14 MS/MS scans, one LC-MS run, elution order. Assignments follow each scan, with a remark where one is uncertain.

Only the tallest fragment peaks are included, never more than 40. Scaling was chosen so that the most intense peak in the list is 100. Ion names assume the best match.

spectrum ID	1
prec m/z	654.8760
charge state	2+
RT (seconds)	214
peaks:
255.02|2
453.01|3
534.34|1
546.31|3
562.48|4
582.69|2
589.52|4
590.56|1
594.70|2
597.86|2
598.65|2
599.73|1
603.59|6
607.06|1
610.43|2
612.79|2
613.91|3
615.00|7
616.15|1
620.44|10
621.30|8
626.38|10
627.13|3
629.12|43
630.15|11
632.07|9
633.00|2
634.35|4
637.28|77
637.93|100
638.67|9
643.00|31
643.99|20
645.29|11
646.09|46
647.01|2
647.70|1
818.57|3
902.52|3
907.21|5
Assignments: nothing assigned
Possible identities: unassigned
Precursor neutral mass: 1307.737 Da

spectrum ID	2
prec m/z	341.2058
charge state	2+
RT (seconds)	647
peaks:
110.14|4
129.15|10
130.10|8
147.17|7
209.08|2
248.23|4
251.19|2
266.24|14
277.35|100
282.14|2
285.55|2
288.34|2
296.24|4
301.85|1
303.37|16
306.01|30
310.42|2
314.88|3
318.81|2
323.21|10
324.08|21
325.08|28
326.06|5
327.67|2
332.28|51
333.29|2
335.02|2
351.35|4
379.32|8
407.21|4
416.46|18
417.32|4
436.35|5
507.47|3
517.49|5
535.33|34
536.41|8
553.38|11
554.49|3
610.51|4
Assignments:
m/z 110.14: imm. H
m/z 129.15: b2
m/z 147.17: y1
m/z 248.23: b3-H2O
m/z 266.24: b3
m/z 277.35: y5^2+
m/z 303.37: y3
m/z 306.01: y6^2+
m/z 332.28: prec-H2O^2+
m/z 351.35: a4
m/z 379.32: b4
m/z 416.46: y4
m/z 417.32: y4 13C
m/z 436.35: b5
m/z 517.49: b6-H2O
m/z 535.33: b6
m/z 553.38: y5
m/z 554.49: y5 13C
m/z 610.51: y6
Possible identities:
1. AGHLGVK (confidence 85%)
2. another sequence or form (confidence 15%)
Share of listed intensity explained: 74%
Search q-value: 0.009
Source protein: 3-hydroxybutyryl-CoA dehydrogenase (SAMN02745229_03521, A0A1M6DHA0)
Precursor neutral mass: 680.397 Da

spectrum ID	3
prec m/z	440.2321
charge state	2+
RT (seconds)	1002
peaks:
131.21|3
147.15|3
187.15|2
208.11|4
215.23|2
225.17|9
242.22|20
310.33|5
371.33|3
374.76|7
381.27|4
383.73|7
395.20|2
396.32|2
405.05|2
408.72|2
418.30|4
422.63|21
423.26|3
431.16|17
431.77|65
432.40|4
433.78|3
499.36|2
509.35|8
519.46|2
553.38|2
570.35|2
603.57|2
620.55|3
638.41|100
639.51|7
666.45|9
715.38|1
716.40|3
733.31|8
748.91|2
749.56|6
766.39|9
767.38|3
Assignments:
m/z 147.15: y1
m/z 225.17: b2-NH3
m/z 242.22: b2
m/z 310.33: y2
m/z 371.33: b3
m/z 374.76: y6-H2O^2+
m/z 381.27: y3
m/z 383.73: y6^2+
m/z 431.16: prec-H2O^2+
m/z 499.36: b4
m/z 509.35: y4
m/z 570.35: b5
m/z 638.41: y5
m/z 639.51: y5 13C
m/z 715.38: b6-H2O
m/z 716.40: b6-NH3
m/z 733.31: b6
m/z 766.39: y6
m/z 767.38: y6 13C
Possible identities:
1. LQEQAYK (confidence 98%)
Share of listed intensity explained: 60%
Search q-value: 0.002
Precursor neutral mass: 878.450 Da

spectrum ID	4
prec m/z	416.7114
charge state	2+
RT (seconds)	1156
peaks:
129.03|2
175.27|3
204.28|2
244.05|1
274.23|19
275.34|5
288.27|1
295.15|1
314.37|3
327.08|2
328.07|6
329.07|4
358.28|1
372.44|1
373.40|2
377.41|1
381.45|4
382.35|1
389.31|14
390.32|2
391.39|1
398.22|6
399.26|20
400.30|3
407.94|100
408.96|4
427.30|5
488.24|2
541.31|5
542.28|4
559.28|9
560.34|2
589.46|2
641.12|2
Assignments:
m/z 175.27: y1
m/z 274.23: y2
m/z 327.08: b3-H2O
m/z 328.07: b3-NH3
m/z 389.31: y3
m/z 390.32: y3 13C
m/z 407.94: prec-H2O^2+
m/z 427.30: b4-NH3
m/z 541.31: b5-H2O
m/z 559.28: b5
m/z 560.34: b5 13C
Possible identities:
1. QDTVDVR (confidence 90%)
Share of listed intensity explained: 69%
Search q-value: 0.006
Source protein: Listeria/Bacterioides repeat-containing protein (SAMN02745229_03511, A0A1M6DFM6)
Precursor neutral mass: 831.408 Da

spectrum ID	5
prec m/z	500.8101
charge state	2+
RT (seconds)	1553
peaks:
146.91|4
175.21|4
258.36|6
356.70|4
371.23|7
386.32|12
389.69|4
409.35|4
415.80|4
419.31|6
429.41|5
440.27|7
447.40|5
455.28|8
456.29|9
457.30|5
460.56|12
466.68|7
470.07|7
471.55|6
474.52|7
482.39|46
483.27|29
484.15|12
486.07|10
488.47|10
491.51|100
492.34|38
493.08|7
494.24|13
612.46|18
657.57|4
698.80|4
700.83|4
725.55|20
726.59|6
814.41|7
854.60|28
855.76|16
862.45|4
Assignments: nothing assigned
Possible identities: no reliable match
Precursor neutral mass: 999.606 Da

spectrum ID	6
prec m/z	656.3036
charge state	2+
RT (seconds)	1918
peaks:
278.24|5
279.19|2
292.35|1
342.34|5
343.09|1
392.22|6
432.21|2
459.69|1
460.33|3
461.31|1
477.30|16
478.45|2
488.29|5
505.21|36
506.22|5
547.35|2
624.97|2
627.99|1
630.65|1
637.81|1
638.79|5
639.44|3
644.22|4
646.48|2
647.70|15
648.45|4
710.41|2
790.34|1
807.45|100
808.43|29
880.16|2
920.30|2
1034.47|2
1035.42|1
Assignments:
m/z 278.24: b2
m/z 392.22: b3
m/z 432.21: y4
m/z 477.30: a4
m/z 488.29: b4-NH3
m/z 505.21: b4
m/z 506.22: b4 13C
m/z 807.45: y7
m/z 808.43: y7 13C
m/z 920.30: y8
m/z 1034.47: y9
m/z 1035.42: y9 13C
Possible identities:
1. YNNIPYDNNGK (confidence 95%)
Share of listed intensity explained: 77%
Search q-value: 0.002
Source protein: Cellobiose phosphorylase (SAMN02745229_03501, A0A1M6DC32)
Precursor neutral mass: 1310.593 Da

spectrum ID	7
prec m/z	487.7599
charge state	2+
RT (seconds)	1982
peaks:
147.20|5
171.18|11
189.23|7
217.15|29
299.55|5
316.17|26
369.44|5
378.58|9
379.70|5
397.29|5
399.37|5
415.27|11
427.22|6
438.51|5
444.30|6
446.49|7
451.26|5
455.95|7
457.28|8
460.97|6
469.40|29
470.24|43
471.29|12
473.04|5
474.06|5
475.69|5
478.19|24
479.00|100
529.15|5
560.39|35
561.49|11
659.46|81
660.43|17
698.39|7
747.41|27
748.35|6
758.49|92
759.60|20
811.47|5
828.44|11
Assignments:
m/z 147.20: y1
m/z 189.23: a2
m/z 217.15: b2
m/z 316.17: b3
m/z 397.29: b4-H2O
m/z 415.27: b4
m/z 479.00: prec-H2O^2+
m/z 560.39: y5
m/z 561.49: y5 13C
m/z 659.46: y6
m/z 660.43: y6 13C
m/z 698.39: b7-NH3
m/z 758.49: y7
m/z 759.60: y7 13C
m/z 811.47: b8-NH3
m/z 828.44: b8
Possible identities:
1. TDVVNDAIK (confidence 80%)
2. another sequence or form (confidence 20%)
Precursor neutral mass: 973.505 Da

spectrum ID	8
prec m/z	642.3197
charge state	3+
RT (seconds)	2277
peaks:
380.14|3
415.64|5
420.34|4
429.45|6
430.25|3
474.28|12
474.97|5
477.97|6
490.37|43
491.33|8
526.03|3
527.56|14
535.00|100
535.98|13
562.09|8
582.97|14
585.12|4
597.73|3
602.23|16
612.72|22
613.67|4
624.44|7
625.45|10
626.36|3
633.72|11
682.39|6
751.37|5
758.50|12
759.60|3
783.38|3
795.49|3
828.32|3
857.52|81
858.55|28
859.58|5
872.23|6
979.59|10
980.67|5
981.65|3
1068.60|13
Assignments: nothing assigned
Possible identities: none found
Precursor neutral mass: 1923.937 Da

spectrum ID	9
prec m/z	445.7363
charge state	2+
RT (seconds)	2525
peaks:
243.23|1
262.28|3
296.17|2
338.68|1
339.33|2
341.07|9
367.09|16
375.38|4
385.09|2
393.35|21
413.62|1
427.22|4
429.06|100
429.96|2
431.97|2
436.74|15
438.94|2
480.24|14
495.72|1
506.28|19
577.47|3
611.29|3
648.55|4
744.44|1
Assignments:
m/z 262.28: y2
m/z 375.38: y3-H2O
m/z 393.35: y3
m/z 436.74: prec-H2O^2+
m/z 480.24: b5-H2O
m/z 506.28: y4
m/z 577.47: y5
m/z 611.29: b6-H2O
m/z 648.55: y6
Possible identities:
1. EIAALMDK (confidence 98%)
Share of listed intensity explained: 37%
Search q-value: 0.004
Source protein: Phosphoglucomutase (SAMN02745229_04039, A0A1M6G7G0)
Precursor neutral mass: 889.458 Da

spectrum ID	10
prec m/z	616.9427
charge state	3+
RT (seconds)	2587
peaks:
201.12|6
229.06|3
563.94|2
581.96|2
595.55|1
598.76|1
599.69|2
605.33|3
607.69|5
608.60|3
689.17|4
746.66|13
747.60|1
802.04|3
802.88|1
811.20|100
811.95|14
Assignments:
m/z 201.12: a2
m/z 229.06: b2
m/z 607.69: y11^2+
m/z 689.17: y12^2+
m/z 746.66: y13^2+
m/z 802.04: y14-H2O^2+
m/z 811.20: y14^2+
Possible identities:
1. DIEDYSSTENFGSEKK (confidence 90%)
Share of listed intensity explained: 82%
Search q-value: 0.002
Source protein: Beta-glucosidase (SAMN02745229_00733, A0A1M5U735)
Precursor neutral mass: 1847.806 Da

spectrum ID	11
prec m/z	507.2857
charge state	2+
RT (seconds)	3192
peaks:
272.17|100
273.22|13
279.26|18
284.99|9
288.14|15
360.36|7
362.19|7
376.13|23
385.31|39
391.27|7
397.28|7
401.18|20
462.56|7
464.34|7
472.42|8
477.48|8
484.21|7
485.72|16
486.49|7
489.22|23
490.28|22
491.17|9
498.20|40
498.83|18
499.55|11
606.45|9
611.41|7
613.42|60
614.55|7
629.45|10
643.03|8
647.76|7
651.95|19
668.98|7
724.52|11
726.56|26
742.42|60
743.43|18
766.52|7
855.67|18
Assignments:
m/z 272.17: y2 or b3
m/z 385.31: y3
m/z 401.18: b4
m/z 484.21: y4
m/z 498.20: prec-H2O^2+
m/z 611.41: b6-H2O
m/z 613.42: y5
m/z 614.55: y5 13C
m/z 629.45: b6
m/z 742.42: y6
m/z 743.43: y6 13C
Possible identities:
1. TGLEEVLPR (confidence 95%)
Share of listed intensity explained: 51%
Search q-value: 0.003
Precursor neutral mass: 1012.557 Da

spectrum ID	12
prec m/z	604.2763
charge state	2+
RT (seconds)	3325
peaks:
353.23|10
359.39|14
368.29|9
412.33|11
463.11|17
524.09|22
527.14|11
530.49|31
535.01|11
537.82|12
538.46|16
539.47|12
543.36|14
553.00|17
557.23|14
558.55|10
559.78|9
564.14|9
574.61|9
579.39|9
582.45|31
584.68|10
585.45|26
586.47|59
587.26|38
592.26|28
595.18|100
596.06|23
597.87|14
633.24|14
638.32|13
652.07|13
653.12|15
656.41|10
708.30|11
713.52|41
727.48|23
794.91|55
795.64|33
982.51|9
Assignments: nothing assigned
Possible identities: no confident match
Precursor neutral mass: 1206.538 Da

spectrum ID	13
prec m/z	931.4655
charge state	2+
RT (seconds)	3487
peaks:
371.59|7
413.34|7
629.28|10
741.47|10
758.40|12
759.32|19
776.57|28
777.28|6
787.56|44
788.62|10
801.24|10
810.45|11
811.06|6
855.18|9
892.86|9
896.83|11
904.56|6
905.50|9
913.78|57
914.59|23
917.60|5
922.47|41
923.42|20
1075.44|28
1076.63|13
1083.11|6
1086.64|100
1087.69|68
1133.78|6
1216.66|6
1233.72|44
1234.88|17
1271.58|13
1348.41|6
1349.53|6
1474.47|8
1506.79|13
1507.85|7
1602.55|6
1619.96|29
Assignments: nothing assigned
Possible identities: none found
Precursor neutral mass: 1860.916 Da

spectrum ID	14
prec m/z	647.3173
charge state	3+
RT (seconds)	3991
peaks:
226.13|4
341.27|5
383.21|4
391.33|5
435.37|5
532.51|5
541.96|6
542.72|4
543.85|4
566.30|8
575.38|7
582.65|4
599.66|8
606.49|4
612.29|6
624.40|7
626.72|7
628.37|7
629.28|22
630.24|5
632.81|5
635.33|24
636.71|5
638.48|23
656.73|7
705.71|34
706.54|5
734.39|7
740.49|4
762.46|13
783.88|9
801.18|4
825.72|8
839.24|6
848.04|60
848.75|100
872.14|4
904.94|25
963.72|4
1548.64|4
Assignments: nothing assigned
Possible identities: unassigned
Precursor neutral mass: 1938.930 Da

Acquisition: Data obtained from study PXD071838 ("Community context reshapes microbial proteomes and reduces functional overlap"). Seven gut bacterial species were grown in YCFA medium with wheat straw fiber or fructose as single cultures, pairwise cultures and four-member consortia to test how community partners reshape each species' proteome. Cell pellets and culture supernatants were profiled by GeLC-MS/MS or fractionated shotgun proteomics. Pellets sonicated, supernatant proteins enriched with StrataClean beads; SDS-PAGE lanes cut and in-gel digested (pairwise pellets: S-Trap plus basic pH RP fractionation). C18 nanoLC 100 min gradient, CID on LTQ Orbitrap, Orbitrap Velos Pro or Orbitrap Elite. The peptides result from digestion with trypsin. The fragmentation method was CID. The fragment scans are low resolution (about ±0.5 m/z).